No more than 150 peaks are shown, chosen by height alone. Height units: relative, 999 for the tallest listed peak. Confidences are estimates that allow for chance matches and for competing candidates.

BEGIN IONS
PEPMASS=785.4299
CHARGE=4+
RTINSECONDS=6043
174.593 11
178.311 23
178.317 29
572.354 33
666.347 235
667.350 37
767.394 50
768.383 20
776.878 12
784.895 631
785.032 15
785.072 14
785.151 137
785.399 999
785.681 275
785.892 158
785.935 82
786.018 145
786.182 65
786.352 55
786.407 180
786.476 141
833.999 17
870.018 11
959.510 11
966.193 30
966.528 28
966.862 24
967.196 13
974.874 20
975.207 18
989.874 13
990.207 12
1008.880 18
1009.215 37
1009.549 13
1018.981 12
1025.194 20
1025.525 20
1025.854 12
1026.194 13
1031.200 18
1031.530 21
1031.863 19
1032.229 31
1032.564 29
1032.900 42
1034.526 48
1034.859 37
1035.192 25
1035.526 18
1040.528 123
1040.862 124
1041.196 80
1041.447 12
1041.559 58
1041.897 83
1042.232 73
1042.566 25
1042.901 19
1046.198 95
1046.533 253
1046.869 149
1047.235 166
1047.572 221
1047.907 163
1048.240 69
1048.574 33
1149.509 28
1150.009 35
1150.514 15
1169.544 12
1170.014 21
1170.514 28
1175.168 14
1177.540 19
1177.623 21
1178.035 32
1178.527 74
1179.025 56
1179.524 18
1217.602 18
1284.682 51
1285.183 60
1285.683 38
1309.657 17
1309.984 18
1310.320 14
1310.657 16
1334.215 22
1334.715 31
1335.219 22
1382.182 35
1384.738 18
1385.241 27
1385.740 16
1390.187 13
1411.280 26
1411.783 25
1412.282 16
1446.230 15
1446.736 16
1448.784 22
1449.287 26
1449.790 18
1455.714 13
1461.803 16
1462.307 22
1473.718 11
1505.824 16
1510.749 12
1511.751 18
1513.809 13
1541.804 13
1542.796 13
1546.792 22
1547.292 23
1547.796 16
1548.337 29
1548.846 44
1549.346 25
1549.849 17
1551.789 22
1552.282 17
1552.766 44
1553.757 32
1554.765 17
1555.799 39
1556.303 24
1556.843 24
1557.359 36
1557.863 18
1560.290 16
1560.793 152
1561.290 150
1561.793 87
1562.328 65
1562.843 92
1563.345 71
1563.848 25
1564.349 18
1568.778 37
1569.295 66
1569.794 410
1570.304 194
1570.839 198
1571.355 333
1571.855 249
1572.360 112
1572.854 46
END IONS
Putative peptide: NSTLNTSGLVPEGDALPIPGAHRPGVVTKAGL [90%]
Modifications: none | Formula: C137H228N40O44 | Share of listed intensity explained: 6% | Observed mass: 3137.690 Da | Stretches of unproven order: S2-A15, L16-V26, G31-L32
Matched peaks: z6 (572.354); z17++ (833.999); c29+++ (966.193); c29+++ 13C (966.528); c29+++ 13C2 (966.862); c29+++ 13C3 (967.196); c30+++ (989.874); c30+++ 13C (990.207); y31+++ (1008.880); y31+++ 13C (1009.215); y31+++ 13C2 (1009.549); c26++ (1284.682); c26++ 13C (1285.183); c26++ 13C2 (1285.683); c27++ (1334.215); c27++ 13C (1334.715); c27++ 13C2 (1335.219); c28++ (1384.738); c28++ 13C (1385.241); c28++ 13C2 (1385.740); c29++ (1448.784); c29++ 13C (1449.287); c29++ 13C2 (1449.790); c15 (1473.718)

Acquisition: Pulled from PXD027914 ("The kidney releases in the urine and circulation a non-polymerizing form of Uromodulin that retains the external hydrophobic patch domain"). The sample was taken from Homo sapiens. Conditions of this sample: method: Orbitrap Fusion Lumos, chymotrypsin digest, EThcD. Peptides were produced with chymotrypsin as the protease. Method used for fragmentation: EThcD.